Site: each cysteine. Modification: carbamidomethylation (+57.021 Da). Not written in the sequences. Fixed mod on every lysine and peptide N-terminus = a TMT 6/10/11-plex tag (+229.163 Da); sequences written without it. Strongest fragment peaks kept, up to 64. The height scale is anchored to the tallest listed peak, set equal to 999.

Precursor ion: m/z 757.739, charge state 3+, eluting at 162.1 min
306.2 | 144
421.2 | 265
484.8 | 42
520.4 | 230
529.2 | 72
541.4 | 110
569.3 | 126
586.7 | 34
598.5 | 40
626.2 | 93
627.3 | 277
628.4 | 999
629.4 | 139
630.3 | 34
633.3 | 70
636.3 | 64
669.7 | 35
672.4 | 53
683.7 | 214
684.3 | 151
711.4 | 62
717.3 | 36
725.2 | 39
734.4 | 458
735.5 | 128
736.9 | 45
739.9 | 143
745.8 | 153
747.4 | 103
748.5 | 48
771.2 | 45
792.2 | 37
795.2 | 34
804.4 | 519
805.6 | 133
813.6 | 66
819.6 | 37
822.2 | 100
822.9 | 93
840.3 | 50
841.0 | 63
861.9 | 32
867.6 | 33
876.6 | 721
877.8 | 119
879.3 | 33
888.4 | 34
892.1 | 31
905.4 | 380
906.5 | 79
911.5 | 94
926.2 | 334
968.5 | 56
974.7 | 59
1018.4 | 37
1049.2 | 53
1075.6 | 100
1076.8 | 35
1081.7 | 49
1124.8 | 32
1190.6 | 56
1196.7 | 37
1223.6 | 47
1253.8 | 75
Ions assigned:
- y2, 306.2
- y3, 421.2
- y4, 520.4
- b8^2, 541.4
- b10^2, 627.3
- b4, 628.4
- b4 M+1, 629.4
- y5, 633.3
- b11^2, 683.7
- b12^2, 734.4
- y6, 747.4
- y6 M+1, 748.5
- y7, 804.4
- y7 M+1, 805.6
- y15^2, 822.2
- b15-18^2, 867.6
- b15^2, 876.6
- y8-17, 888.4
- y8, 905.4
- y8 M+1, 906.5
- b6, 911.5
- b16^2, 926.2
- b7, 968.5
- y9, 1018.4
- b18^2, 1049.2
- y10, 1075.6
- y10 M+1, 1076.8
- b8, 1081.7
- y11, 1190.6
- b9, 1196.7
- b10, 1253.8
Best match: GELVPWGLDGLTGNIVDMR
ID confidence: secure, 99%
Calculated mass: 2270.1932 Da; Matched intensity: 74%; Protein: T-complex protein 1 subunit gamma (PAPYR_254, A0ABQ8UV95); Position in protein: 488-506

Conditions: The sample was obtained from Paratrimastix pyriformis. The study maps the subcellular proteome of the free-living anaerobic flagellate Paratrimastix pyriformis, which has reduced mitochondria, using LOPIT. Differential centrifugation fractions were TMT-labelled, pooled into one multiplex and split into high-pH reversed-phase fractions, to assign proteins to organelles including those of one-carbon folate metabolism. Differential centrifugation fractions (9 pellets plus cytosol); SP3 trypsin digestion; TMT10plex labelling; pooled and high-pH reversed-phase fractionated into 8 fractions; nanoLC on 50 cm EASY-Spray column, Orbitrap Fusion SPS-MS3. Recorded for this sample: material: cells; tmt channels: differential centrifugation subcellular fractions (LOPIT). Protease: trypsin. How were the spectra acquired? On Orbitrap Fusion, using CID. The fragment scans are low resolution (about ±0.5 m/z).